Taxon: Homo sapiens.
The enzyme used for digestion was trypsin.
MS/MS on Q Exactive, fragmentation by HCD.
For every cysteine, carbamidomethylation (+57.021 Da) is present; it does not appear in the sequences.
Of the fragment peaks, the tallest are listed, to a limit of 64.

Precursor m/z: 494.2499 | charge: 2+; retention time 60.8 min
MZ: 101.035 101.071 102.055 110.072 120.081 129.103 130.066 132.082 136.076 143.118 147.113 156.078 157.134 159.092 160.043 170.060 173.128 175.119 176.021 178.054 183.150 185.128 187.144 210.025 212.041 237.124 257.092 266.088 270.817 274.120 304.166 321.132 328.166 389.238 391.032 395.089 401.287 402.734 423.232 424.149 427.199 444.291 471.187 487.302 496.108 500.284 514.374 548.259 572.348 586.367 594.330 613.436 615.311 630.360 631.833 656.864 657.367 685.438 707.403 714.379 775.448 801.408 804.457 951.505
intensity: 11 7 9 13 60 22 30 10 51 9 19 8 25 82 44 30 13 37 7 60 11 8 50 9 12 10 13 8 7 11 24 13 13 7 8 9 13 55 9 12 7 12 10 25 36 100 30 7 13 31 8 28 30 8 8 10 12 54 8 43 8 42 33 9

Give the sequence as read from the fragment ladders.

Precursor m/z 494.2499 at 2+ works out to 986.485 Da neutral mass.

Series: y; read from: C-terminus; start: water plus a proton (19.018):
y1 175.119: +156.101 = R
y(n) 500.284: +325.165 = a gap of unknown composition
y(n) 615.311: +115.027 = D
y(n) 714.379: +99.068 = V
y(n) 801.408: +87.029 = S
The last y ion falls 186.08 short of MH+, which corresponds to W

The steps fix WSVD(325.165 Da)R, where a mass stands for residues that they leave open.

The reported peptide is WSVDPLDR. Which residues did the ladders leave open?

Gap 325.165 -> PLD (325.164)
Calculated mass 986.482 Da; observed 986.485 Da.

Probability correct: 0.99
Assignments: 500.284 y4, 159.092 imm W, 714.379 y6, 801.408 y7, 175.119 y1, 615.311 y5, 274.120 b2